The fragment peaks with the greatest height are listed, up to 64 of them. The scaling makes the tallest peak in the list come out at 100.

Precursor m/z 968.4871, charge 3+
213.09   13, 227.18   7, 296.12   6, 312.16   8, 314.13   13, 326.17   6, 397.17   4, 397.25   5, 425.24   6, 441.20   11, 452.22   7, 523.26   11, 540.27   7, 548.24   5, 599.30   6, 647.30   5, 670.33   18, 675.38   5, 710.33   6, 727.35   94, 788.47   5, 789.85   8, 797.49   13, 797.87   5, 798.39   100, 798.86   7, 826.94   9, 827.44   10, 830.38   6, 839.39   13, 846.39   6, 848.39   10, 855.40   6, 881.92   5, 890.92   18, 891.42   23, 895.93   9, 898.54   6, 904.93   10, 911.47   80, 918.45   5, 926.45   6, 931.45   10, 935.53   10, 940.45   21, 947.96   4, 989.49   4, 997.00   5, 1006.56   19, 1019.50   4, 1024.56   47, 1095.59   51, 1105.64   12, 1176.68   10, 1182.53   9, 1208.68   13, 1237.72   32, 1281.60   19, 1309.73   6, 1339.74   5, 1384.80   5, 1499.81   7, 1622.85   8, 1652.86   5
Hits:
1. VPDIDSTYKFDPDTTLAILAGFAYNR (0.99)
Modifications: none; Calculated monoisotopic mass: 2902.4389 Da; Share of listed intensity explained: 70%; Bonds covered: 15 of 25
Matched peaks:
- 452.22: y3
- 523.26: y4
- 670.33: y5
- 727.35: y6
- 798.39: y7
- 911.47: y8
- 1024.56: y9
- 1095.59: y10
- 1208.68: y11
- 1309.73: y12
- 1622.85: y15
- 312.16: b3
- 425.24: b4
- 540.27: b5
- 1019.50: b9
- 1281.60: b11
- 797.87: b14++
- 848.39: b15++
- 904.93: b16++
- 940.45: b17++
- 997.00: b18++
- 710.33: b7-H2O
- 839.39: b15-H2O++
- 895.93: b16-H2O++
- 931.45: b17-H2O++
- 397.25: a4
- 213.09: int PD
- 227.18: int IL
- 296.12: int PDT-H2O
- 314.13: int PDT
- 326.17: int PDI
- 441.20: int PDID
- 599.30: int PDTTLA

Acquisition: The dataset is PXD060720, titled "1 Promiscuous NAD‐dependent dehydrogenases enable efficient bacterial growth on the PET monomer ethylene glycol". The sample originates from Paracoccus denitrificans SD1. Conditions of this sample: material: cells. Digested with trypsin. Setup: Orbitrap Exploris 480, HCD.